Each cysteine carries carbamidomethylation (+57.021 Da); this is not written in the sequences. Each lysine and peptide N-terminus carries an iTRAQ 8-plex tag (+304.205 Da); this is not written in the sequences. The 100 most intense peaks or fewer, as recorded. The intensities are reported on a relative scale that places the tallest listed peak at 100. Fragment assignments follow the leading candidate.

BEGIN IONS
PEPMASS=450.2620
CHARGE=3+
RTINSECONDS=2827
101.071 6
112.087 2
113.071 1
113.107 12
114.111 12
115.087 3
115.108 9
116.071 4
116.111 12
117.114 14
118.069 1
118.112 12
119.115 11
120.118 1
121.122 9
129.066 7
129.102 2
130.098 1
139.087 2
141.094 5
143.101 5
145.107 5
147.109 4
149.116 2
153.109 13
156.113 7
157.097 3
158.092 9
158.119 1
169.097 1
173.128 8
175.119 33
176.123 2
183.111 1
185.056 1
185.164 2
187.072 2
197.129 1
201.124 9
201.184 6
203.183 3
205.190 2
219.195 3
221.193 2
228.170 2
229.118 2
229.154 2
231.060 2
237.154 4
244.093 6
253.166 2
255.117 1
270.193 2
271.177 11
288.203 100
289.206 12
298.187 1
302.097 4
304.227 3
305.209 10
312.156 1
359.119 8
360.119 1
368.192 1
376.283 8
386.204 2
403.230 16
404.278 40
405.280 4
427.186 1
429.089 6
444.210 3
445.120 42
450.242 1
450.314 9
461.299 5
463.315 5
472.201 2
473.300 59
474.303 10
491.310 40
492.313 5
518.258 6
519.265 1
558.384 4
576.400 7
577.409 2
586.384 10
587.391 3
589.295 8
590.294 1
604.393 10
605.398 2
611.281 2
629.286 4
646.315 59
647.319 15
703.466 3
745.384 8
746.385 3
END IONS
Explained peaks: 288.203 is y2+; 473.300 is b2-H2O+; 646.315 is y6+; 491.310 is b2+; 404.278 is b1+; 175.119 is y1+; 403.230 is y3+; 647.319 is y6+ isotope; 117.114 is reporter ion; 289.206 is y2+ isotope; 114.111 is reporter ion; 118.112 is reporter ion; 116.111 is reporter ion; 113.107 is reporter ion; 119.115 is reporter ion; 271.177 is y2-NH3+; 586.384 is b3-H2O+; 604.393 is b3+; 474.303 is b2-H2O+ isotope; 305.209 is whole tag; 115.108 is reporter ion; 158.092 is y1-NH3+; 121.122 is reporter ion; 201.124 is internal-SL; 173.128 is internal-SL-CO; 589.295 is y5+; 376.283 is a1+; 359.119 is internal-GADD; 745.384 is y7+; 129.066 is internal-GA; 576.400 is a3+; 518.258 is y4+; 244.093 is internal-GAD; 101.071 is internal-GA-CO; 492.313 is b2+ isotope; 463.315 is a2+; 302.097 is internal-ADD; 629.286 is y6-NH3+; 405.280 is b1+ isotope; 157.097 is internal-VG; 703.466 is b4+; 746.385 is y7+ isotope; 587.391 is b3-H2O+ isotope; 386.204 is y3-NH3+; 112.087 is imm R-NH3; 231.060 is internal-DD; 129.102 is internal-VG-CO; 229.118 is internal-DL; 270.193 is y2-H2O+; 187.072 is internal-AD; 605.398 is b3+ isotope; 176.123 is y1+ isotope; 577.409 is a3+ isotope; 590.294 is y5+ isotope; 519.265 is y4+ isotope; 183.111 is internal-SL-H2O; 120.118 is reporter ion; 360.119 is internal-GADD isotope
Plausible peptides:
1) VSLVGADDLR 99%
Modified residues: only the fixed ones
Calculated monoisotopic mass: 1347.7665 Da
Precursor mass error: -1.7 ppm
Matched intensity: 80%
Bonds covered: 9 of 9
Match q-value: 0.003
From protein: Scribble planar cell polarity protein (Scrib, A0ABK0LKA1)
Residues: 1386-1395
Precursor neutral mass: 1347.764 Da
Residues whose order the peaks leave open: none

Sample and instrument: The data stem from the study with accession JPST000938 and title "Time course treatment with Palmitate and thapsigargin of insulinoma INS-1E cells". Sample organism: Rattus rattus. The sample: material: INS-1E insulinoma cells; strain: INS-1E. The proteins had been digested by trypsin. MS instrument: LTQ Orbitrap Velos | fragmentation: HCD.